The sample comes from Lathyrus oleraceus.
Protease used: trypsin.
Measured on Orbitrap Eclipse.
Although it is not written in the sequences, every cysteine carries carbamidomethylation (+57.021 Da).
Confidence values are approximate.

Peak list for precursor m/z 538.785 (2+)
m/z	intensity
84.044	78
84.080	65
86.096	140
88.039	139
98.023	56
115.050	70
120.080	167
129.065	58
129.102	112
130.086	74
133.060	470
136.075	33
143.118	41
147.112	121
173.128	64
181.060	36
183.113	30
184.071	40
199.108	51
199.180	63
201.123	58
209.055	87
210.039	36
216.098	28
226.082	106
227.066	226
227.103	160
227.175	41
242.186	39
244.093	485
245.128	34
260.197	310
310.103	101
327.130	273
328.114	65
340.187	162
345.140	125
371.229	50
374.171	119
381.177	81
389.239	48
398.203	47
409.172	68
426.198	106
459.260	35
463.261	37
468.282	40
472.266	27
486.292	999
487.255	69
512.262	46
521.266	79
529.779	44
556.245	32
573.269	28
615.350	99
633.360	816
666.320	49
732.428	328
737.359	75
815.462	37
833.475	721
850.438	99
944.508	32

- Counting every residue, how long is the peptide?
  It contains 9 residues.

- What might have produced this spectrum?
  DQTVFPELK (confident, 99%)

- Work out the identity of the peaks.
  486.292 is y(4), 633.360 is y(5), 833.475 is y(7), 244.093 is b(2), 732.428 is y(6), 260.197 is y(2), 327.130 is b(3)-H2O, 227.066 is b(2)-NH3, 120.080 is immonium F, 340.187 is PEL internal, 227.103 is PE internal, 86.096 is immonium L/I, 88.039 is a(1), 345.140 is b(3), 147.112 is y(1), 374.171 is FPE internal, 129.102 is y(1)-H2O, 226.082 is b(2)-H2O, 426.198 is b(4)-H2O, 615.350 is y(5)-H2O, 84.044 is immonium E-H2O, 130.086 is y(1)-NH3, 487.255 is FPEL internal, 84.080 is immonium K-NH3, 328.114 is b(3)-NH3, 173.128 is TV-CO internal, 201.123 is TV internal, 199.108 is PE-CO internal, 371.229 is y(3)-H2O, 389.239 is y(3), 529.779 is precursor-H2O++, 468.282 is y(4)-H2O, 242.186 is y(2)-H2O, 815.462 is y(7)-H2O, 245.128 is FP internal, 944.508 is y(8)-NH3, 183.113 is TV-H2O internal, 216.098 is a(2), 573.269 is b(5)-H2O, 472.266 is y(8)-H2O++